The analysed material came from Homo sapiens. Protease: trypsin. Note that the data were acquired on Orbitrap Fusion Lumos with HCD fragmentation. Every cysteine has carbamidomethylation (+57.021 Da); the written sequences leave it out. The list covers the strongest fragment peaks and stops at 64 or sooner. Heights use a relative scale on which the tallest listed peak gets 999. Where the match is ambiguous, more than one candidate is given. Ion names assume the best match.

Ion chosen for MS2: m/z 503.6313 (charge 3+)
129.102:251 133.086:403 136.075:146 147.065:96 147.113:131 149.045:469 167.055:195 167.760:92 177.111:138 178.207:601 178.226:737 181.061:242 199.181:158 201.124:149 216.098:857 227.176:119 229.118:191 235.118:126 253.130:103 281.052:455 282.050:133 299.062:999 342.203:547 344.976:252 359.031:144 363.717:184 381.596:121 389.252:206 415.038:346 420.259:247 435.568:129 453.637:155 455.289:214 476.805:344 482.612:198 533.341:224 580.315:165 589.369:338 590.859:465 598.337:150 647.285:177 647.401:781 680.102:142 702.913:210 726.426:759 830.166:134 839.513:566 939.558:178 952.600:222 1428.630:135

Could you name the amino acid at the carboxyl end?
Lysine (K)

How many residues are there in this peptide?
12 residues.

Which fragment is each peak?
y1 = 147.113, y2 = 389.252, y4 = 589.369, y5 = 726.426, y5^2 = 363.717, y6 = 839.513, y6^2 = 420.259, y7 = 952.600, y7^2 = 476.805, y8^2 = 533.341, y9^2 = 590.859, y10^2 = 647.401, b2 = 216.098, y1-H2O = 129.102, y11-NH3^2 = 702.913, LDI internal = 342.203, LDII internal = 455.289

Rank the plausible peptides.
SQLDIIIHSLK(gg)K (0.95)

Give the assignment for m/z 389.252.
m/z 389.252, ion y2, the last 2 residues (KK), charge 1+.

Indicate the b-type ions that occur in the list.
b2.

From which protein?
X-ray repair cross-complementing protein 5 (XRCC5, P13010), residues 145 to 156.

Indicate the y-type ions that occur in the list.
y1, y2, y4, y5, y6, y7, y8, y9 and y10.